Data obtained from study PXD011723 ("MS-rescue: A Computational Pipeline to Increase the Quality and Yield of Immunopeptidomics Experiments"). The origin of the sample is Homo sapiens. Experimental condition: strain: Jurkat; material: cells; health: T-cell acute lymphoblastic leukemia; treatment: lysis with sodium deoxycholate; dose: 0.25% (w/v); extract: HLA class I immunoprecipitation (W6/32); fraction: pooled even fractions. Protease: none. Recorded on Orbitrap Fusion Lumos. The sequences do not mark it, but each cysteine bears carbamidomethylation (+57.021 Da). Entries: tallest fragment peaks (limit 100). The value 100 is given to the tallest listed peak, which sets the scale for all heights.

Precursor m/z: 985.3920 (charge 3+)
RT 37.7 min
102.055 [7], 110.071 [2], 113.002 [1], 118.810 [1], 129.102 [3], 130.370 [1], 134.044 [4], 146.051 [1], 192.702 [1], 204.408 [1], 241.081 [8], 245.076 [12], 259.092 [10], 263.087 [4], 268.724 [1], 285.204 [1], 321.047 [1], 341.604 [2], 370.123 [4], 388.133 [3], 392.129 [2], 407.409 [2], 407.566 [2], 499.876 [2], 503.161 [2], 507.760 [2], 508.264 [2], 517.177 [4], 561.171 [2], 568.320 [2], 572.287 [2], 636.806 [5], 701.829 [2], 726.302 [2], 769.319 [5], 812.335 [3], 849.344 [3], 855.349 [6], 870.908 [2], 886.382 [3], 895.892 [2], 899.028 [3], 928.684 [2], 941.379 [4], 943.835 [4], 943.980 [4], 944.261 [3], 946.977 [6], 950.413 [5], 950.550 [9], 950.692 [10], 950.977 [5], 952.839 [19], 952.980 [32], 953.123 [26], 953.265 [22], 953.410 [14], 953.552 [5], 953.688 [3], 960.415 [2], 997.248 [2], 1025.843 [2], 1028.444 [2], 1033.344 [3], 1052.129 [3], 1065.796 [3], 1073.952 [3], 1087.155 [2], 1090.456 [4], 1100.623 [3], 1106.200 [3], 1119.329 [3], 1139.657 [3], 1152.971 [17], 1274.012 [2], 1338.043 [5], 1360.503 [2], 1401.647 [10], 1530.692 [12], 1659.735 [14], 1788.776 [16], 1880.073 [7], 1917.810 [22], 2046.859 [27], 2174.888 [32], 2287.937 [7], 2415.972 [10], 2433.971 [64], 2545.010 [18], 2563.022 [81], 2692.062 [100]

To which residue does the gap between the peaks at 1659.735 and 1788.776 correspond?
The residue mass of glutamate (E) is 129.043, which matches the gap of 129.041.

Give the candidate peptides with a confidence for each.
RKKVEEEDEEEEEEEEEEEEEED, near certain, 99%

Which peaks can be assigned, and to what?
- 2692.062: b21
- 2563.022: b20
- 2433.971: b19
- 2046.859: b16
- 1917.810: b15
- 2545.010: b20-H2O
- 1152.971: b18++
- 1788.776: b14
- 1659.735: b13
- 245.076: y2-H2O
- 1530.692: b12
- 259.092: internal-EE
- 1401.647: b11
- 2415.972: b19-H2O
- 241.081: internal-EE-H2O
- 2287.937: b18-NH3
- 102.055: imm(E)
- 950.413: b15-H2O++
- 636.806: b10++
- 263.087: y2
- 370.123: internal-EEE-H2O
- 517.177: internal-EEEE
- 134.044: y1
- 886.382: b14-NH3++
- 388.133: internal-EEE
- 392.129: y3
- 503.161: y4-H2O
- 572.287: b9++
- 507.760: b8++
- 285.204: b2

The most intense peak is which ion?
That peak, m/z 2692.062, is b21: the first 21 residues (RKKVEEEDEEEEEEEEEEEEE), charge 1+.